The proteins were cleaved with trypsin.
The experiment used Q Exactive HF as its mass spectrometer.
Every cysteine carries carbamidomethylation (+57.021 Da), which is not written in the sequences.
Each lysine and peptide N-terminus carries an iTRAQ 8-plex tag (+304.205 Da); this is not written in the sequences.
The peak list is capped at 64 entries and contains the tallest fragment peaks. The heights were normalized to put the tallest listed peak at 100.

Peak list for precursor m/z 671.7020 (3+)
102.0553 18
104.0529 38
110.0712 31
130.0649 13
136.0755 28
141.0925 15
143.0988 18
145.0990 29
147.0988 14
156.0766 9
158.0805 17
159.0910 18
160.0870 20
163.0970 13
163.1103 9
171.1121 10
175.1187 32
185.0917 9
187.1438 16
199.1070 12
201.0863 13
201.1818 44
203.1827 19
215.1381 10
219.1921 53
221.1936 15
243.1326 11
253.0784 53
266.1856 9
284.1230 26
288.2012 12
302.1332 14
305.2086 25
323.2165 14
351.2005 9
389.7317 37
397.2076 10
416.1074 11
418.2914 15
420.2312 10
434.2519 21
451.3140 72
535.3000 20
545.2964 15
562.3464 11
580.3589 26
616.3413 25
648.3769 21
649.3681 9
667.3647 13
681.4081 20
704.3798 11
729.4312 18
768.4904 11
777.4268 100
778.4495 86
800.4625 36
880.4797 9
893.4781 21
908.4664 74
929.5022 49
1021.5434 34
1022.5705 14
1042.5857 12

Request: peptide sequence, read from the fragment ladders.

The 3+ precursor ion, m/z 671.7020, has neutral mass 2012.084 Da.

y series, C-terminal end first, starting from the mass of water plus a proton (19.018):
y1 451.3140: +432.2962 = K(+304.21)
y2 580.3589: +129.0449 = E
y3 681.4081: +101.0492 = T
y4 778.4495: +97.0414 = P
y5 893.4781: +115.0286 = D
Whole peptide (MH+) minus the last y ion: 1119.61 = residues left unassigned

The b series goes from the N-terminus, and its starting value is a proton (1.007):
b1 434.2519: +433.2446 = E with the terminal +304.21
b2 535.3000: +101.0481 = T
b3 648.3769: +113.0769 = L/I
b4 777.4268: +129.0499 = E
b5 908.4664: +131.0396 = M
b6 1021.5434: +113.0770 = L/I

Joining the ladders at b 1021.5434 and y 893.4781: 99.08 = V

Answer: the peptide is ETLEMLVDPTEK, with calculated mass 2012.096 Da. Caveat: nothing in these steps tells L from I.

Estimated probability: 99%
Fragment assignments: 102.06 -> immonium E, 104.05 -> immonium M, 305.21 -> intact tag, 389.73 -> y4++, 434.25 -> b1, 451.31 -> y1, 535.30 -> b2, 562.35 -> y2-H2O, 580.36 -> y2, 648.38 -> b3, 681.41 -> y3, 777.43 -> b4, 778.45 -> y4, 893.48 -> y5, 908.47 -> b5, 1021.54 -> b6